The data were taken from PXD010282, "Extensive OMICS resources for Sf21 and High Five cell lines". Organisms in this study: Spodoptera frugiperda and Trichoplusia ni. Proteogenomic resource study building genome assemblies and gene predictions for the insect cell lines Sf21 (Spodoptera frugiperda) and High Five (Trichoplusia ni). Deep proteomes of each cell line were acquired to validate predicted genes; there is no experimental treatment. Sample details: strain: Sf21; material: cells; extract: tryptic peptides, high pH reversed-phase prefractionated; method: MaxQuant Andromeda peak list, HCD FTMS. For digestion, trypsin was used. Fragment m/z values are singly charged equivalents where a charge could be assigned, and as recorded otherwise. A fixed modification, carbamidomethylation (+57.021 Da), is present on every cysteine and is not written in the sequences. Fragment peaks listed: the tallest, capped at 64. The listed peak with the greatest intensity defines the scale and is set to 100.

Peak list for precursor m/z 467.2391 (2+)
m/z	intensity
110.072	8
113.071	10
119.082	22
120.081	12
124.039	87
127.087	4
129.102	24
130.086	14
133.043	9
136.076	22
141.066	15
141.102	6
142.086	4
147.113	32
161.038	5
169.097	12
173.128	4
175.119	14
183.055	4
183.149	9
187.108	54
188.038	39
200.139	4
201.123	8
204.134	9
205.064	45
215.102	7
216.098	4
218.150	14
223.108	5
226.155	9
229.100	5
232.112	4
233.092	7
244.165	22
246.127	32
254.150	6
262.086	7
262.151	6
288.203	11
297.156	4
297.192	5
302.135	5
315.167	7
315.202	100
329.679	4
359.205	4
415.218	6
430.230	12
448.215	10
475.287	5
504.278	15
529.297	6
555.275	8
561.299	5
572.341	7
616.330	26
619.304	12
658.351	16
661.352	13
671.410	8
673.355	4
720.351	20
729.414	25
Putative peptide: GM(ox)LSVDPAK (99%)
Calculated mass: 932.4637 Da; Explained intensity: 38%; Bonds covered: 7 of 8; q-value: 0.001; Observed mass: 932.464 Da; Order not fixed by the main ion series: G1-M2
Assigned peaks: 147.113 (y1) | 218.150 (y2) | 315.202 (y3) | 430.230 (y4) | 529.297 (y5) | 616.330 (y6) | 729.414 (y7) | 205.064 (b2) | 129.102 (y1-H2O) | 130.086 (y1-NH3) | 200.139 (y2-H2O) | 201.123 (y2-NH3) | 297.192 (y3-H2O) | 141.066 (b2-CH4SO) | 254.150 (b3-CH4SO) | 555.275 (b6-CH4SO) | 302.135 (int. SVD) | 415.218 (int. LSVD)